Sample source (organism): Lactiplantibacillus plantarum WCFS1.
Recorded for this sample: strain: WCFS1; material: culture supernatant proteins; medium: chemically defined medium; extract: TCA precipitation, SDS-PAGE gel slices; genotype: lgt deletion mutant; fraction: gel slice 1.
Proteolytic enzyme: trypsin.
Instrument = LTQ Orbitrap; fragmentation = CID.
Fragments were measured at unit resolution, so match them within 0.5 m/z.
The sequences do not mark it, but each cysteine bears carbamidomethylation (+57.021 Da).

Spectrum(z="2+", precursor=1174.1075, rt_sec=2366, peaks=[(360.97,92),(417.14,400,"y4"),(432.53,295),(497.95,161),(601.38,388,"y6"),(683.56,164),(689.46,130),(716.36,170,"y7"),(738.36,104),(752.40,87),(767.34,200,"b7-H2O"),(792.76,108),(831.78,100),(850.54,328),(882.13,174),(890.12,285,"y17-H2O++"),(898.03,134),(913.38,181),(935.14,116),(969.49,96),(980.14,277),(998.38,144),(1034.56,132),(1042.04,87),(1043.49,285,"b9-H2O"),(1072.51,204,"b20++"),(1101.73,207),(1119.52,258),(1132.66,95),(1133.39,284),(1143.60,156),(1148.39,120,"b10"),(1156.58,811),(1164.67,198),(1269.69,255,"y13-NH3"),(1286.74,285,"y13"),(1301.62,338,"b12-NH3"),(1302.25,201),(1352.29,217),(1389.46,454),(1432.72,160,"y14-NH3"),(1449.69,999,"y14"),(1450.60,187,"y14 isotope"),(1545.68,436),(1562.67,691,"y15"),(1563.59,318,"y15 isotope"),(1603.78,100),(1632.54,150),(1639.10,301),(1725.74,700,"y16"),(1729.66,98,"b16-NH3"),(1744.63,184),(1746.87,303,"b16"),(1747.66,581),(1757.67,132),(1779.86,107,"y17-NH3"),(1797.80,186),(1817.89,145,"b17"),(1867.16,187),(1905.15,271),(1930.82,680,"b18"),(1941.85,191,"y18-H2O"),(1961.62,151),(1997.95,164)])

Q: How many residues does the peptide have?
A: Residues: 22.

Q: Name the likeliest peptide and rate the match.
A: TASQYAYLYSGIKNADAIVNGK - 99%

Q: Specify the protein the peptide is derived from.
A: Oligopeptide ABC transporter, substrate binding protein (oppA, F9UN51), residues 127 to 148.